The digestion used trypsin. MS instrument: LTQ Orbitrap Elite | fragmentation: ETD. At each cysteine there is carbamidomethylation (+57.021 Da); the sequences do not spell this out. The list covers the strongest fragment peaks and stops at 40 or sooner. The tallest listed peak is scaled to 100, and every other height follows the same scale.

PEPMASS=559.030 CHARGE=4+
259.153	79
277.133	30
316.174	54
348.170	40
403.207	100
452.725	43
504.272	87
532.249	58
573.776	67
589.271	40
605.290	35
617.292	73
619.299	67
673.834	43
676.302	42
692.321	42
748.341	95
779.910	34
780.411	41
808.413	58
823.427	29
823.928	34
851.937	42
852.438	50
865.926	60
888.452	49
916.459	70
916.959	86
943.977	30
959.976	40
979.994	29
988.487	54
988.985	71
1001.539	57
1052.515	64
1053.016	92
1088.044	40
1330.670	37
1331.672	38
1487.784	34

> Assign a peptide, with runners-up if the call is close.
- QMARDERNQSIIVSGESGAGK | 0.99

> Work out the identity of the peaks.
403.207 [z5]; 748.341 [c6]; 1053.016 [c20++ M+1]; 504.272 [c4]; 916.959 [c16++ M+1]; 259.153 [z3]; 617.292 [c10++]; 988.985 [c18++ M+1]; 916.459 [c16++]; 619.299 [c5]; 573.776 [c9++]; 1052.515 [c20++]; 865.926 [z17++]; 808.413 [z16++]; 532.249 [z6]; 1001.539 [z11]; 316.174 [z4]; 988.487 [c18++]; 852.438 [c15++ M+1]; 888.452 [z10]; 452.725 [c7++]; 673.834 [c11++]; 851.937 [c15++]; 676.302 [z8]; 692.321 [y8]; 780.411 [c13++ M+1]; 589.271 [z7]; 959.976 [c17++]; 348.170 [c3]; 1331.672 [z14 M+1]; 1330.670 [z14]; 605.290 [y7]; 1487.784 [z15+H]; 823.928 [c14++ M+1]; 779.910 [c13++]; 277.133 [c2]; 943.977 [z18++]; 823.427 [c14++]

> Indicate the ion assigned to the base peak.
The annotation at m/z 403.207 is z5, which stands for the last 5 residues (SGAGK), charge 1+.